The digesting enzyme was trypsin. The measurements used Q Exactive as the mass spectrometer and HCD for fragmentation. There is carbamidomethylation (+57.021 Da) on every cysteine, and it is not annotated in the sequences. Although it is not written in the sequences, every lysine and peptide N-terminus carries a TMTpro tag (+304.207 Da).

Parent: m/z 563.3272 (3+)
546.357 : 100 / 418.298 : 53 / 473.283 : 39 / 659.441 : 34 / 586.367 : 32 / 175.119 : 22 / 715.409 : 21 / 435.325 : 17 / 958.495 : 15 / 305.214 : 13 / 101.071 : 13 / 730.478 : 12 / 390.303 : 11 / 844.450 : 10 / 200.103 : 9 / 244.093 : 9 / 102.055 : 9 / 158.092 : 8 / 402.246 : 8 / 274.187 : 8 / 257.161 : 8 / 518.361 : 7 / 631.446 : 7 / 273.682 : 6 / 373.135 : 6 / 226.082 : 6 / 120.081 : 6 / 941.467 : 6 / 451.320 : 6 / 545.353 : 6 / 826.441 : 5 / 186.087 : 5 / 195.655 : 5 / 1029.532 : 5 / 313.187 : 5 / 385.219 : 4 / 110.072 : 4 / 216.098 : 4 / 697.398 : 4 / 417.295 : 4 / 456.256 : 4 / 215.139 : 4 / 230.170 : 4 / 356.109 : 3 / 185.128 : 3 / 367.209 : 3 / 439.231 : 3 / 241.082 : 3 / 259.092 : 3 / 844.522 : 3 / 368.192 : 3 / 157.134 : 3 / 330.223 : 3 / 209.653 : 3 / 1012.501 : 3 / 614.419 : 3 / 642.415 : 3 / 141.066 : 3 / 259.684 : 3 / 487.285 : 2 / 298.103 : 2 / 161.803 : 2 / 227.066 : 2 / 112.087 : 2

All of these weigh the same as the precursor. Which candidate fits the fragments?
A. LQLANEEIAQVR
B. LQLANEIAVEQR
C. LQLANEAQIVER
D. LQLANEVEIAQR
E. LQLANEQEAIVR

Answer: A (LQLANEEIAQVR).

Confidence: secure, 99%
Identified fragments:
101.071 immonium Q
102.055 immonium E
112.087 immonium R-NH3
157.134 internal LA-CO
158.092 y1-NH3
175.119 y1
185.128 internal LA
186.087 internal AN
200.103 internal AQ
216.098 internal NE-CO
226.082 internal NE-H2O
241.082 internal EE-H2O
244.093 internal NE
257.161 y2-NH3
259.092 internal EE
274.187 y2
305.214 intact tag
313.187 internal QLA
373.135 internal NEE
385.219 y3-NH3
390.303 a1
402.246 y3
418.298 b1
456.256 y4-NH3
473.283 y4
518.361 a2
546.357 b2
586.367 y5
631.446 a3
642.415 b3-NH3
659.441 b3
697.398 y6-H2O
715.409 y6
730.478 b4
826.441 y7-H2O
844.450 y7
844.522 b5
941.467 y8-NH3
958.495 y8
1012.501 y9-NH3
1029.532 y9